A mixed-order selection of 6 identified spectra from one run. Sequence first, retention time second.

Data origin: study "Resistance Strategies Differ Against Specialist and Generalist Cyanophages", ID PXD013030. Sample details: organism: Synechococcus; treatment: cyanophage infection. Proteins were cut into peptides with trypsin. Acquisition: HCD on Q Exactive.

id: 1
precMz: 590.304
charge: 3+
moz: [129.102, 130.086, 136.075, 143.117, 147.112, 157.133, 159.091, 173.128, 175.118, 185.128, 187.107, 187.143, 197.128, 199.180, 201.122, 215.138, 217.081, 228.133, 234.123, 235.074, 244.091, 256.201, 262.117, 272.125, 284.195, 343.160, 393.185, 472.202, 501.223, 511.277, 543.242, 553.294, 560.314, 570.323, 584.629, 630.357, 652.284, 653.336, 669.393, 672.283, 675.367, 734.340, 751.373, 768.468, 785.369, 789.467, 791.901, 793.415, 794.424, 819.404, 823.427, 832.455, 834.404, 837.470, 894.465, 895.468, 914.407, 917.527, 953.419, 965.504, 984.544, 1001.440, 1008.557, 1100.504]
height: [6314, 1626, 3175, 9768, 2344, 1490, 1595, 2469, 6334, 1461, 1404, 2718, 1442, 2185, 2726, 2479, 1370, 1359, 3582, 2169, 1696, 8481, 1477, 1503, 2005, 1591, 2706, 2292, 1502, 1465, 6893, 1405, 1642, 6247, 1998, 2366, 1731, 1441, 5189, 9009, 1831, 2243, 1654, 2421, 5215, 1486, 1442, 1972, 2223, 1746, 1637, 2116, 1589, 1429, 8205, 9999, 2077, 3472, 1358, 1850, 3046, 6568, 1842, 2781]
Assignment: KDLNVVVSELEAC(cam)HR
Probability correct: 0.99
Next best: nothing close
Assigned peaks: y5 672.283, y4 543.242, y8 1001.440, y1 175.118, b5 570.323, y6 785.369, b6 669.393, b9 984.544, y9 1100.504, y6^2 393.185, b7 768.468, y3 472.202, y7 914.407, parent-NH3^3 584.629, int DLN 343.160, y4^2 272.125, y8^2 501.223, b8-H2O 837.470, b5-NH3 553.294
tR = 154.1 min

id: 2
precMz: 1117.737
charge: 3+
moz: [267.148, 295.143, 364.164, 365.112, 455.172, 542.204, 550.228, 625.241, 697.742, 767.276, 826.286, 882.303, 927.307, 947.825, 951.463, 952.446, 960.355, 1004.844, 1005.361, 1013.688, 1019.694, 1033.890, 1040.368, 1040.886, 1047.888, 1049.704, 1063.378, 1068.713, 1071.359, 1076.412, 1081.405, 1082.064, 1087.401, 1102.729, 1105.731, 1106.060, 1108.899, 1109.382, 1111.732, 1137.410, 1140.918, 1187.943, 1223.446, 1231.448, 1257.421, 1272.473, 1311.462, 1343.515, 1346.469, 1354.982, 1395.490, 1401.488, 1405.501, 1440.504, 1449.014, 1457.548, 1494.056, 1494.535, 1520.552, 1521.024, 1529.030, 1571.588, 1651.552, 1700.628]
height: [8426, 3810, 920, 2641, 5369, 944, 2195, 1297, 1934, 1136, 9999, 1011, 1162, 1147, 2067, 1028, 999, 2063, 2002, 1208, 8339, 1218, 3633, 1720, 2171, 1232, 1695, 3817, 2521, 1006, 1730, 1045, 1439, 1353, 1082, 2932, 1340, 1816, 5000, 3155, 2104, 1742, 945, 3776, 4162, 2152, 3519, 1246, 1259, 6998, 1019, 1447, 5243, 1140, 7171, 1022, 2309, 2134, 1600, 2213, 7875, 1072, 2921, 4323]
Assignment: FFC(cam)STSC(cam)STGHANNEPC(cam)HGEGSC(cam)GC(cam)K(cam)C(cam)GE
Probability correct: 0.90
Next best: nothing close
Assigned peaks: y14^2 826.286, a2 267.148, y27^3 1019.694, y27^2 1529.030, y26^2 1449.014, y24^2 1354.982, b3 455.172, y25^2 1405.501, parent-H2O^3 1111.732, b15 1700.628, y11 1257.421, y28^3 1068.713, b2 295.143, y22^2 1231.448, y18^2 1040.368, y23^2 1311.462, y20^2 1137.410, y14 1651.552, y3 365.112, y9 1071.359, b26^2 1494.056, y4 550.228, b18^2 1047.888, b11 1272.473, b20^2 1140.918, y17^2 1004.844, y12^2 697.742, y21^2 1187.943, b25^2 1401.488, y19^2 1108.899, b5-H2O 625.241, y24-NH3^2 1346.469, b12 1343.515, y7 927.307, y16^2 947.825, b13-NH3 1440.504, y6 767.276, b14 1571.588, b13 1457.548, y15-NH3^2 882.303, b19^2 1076.412, b4 542.204
tR = 81.4 min

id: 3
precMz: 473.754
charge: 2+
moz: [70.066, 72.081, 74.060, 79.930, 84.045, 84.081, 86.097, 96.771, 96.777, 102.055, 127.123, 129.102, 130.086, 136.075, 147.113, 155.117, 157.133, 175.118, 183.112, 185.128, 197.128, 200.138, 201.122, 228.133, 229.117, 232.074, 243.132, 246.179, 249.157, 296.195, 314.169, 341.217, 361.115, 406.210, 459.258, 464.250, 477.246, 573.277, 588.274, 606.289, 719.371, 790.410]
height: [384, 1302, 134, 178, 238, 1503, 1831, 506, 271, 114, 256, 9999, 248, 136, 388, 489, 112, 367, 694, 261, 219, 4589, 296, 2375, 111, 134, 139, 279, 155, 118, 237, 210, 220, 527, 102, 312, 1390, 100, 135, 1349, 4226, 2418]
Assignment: (cam)-VALEAC(cam)VK
Probability correct: 0.85
Next best: nothing close
Assigned peaks: a1 129.102, a2 200.138, y6 719.371, y7 790.410, b2 228.133, imm L/I 86.097, imm K-NH3 84.081, y4 477.246, y5 606.289, imm V 72.081, y3 406.210, y1 147.113, y2 246.179, int AL 185.128, y1-NH3 130.086, imm E-H2O 84.045, int ALE 314.169, int EAC(cam) 361.115, b3 341.217, int LE 243.132, y5-H2O 588.274, int AC(cam) 232.074, imm E 102.055, int AL-CO 157.133
tR = 90.5 min

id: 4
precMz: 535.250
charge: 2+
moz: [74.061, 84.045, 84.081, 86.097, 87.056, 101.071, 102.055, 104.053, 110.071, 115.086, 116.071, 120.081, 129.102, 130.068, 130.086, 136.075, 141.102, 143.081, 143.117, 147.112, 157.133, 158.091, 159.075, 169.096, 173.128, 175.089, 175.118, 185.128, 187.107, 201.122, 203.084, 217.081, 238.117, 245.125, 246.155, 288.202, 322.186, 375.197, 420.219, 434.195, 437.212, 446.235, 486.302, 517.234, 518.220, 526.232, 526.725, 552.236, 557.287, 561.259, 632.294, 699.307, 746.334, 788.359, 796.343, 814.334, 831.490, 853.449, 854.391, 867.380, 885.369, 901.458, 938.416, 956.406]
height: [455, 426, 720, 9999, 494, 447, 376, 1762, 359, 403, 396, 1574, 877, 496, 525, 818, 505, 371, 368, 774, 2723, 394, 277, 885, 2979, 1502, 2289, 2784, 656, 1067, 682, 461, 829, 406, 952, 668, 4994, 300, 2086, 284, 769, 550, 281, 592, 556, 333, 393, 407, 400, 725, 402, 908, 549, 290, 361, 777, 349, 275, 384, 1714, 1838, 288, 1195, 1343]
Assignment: IAADFDN(deam)FR
Probability correct: 0.99
Next best: nothing close
Assigned peaks: imm L/I 86.097, y2 322.186, b2 185.128, a2 157.133, y1 175.118, y7 885.369, imm F 120.081, y8 956.406, y5 699.307, y6 814.334, y3 437.212, y4 552.236, int AA-CO 115.086, y1-NH3 158.091, int AA 143.081
tR = 143.8 min

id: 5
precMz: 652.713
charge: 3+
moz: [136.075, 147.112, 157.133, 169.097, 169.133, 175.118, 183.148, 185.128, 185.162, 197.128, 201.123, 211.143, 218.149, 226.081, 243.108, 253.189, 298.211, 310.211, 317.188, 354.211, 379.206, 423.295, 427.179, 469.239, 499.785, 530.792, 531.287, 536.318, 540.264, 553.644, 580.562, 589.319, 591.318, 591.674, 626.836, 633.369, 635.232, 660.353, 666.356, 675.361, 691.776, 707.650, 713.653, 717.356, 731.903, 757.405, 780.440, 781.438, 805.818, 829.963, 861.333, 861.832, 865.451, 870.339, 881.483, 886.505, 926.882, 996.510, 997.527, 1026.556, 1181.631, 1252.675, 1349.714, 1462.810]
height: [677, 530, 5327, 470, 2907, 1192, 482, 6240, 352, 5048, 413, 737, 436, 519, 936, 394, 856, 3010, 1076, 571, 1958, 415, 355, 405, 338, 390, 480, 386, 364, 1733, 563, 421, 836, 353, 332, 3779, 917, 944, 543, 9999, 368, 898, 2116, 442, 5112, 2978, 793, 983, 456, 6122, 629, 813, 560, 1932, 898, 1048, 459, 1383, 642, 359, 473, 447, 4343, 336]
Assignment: AILPVLPAK(cam)DTFPYVVR
Probability correct: 0.90
Next best: nothing close
Assigned peaks: y11^2 675.361, b2 185.128, y14^2 829.963, a2 157.133, y12^2 731.903, int PV 197.128, y11 1349.714, y5 633.369, int LPV 310.211, int PV-CO 169.133, y14^3 553.644, y8 996.510, y1 175.118, y5^2 317.188, y15^2 886.505, y13^2 781.438, y7 881.483, b3 298.211, y9^2 591.318, y6 780.440, int LP 211.143, imm Y 136.075, int PAK(cam) 354.211, y11-H2O^2 666.356, int LP-CO 183.148, y9 1181.631, int PA 169.097, int PAK(cam)DTF 717.356, int ILPV 423.295, int PAK(cam)D 469.239, y4 536.318, y12 1462.810, y10^2 626.836
tR = 196.2 min

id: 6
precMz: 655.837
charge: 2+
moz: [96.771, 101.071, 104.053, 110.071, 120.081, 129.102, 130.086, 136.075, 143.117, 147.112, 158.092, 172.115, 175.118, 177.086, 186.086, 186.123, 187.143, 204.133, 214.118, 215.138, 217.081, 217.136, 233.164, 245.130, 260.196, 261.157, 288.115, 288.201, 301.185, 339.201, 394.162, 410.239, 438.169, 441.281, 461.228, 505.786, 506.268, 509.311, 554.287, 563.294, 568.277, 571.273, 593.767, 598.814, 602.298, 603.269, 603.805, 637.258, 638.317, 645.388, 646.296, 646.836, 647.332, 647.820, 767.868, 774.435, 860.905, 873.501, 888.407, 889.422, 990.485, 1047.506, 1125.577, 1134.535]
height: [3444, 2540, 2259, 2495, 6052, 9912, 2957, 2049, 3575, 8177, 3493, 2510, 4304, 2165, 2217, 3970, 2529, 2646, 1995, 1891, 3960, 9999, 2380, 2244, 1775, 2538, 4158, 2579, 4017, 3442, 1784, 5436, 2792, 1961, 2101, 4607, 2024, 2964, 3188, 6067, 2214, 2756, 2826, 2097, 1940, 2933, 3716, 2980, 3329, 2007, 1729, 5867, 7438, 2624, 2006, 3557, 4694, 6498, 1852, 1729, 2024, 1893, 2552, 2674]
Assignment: NAN(deam)HVEVGQTLK
Probability correct: 0.98
Next best: nothing close
Assigned peaks: y1-H2O 129.102, y1 147.112, parent-NH3^2 647.332, y8 873.501, y10^2 563.294, parent-H2O^2 646.836, y9^2 505.786, y7 774.435, a2 158.092, y10-H2O^2 554.287, y1-NH3 130.086, b4 438.169, y10 1125.577, imm Q 101.071, imm H 110.071, b2 186.086, y11^2 598.814, y6 645.388, y2 260.196
tR = 76.6 min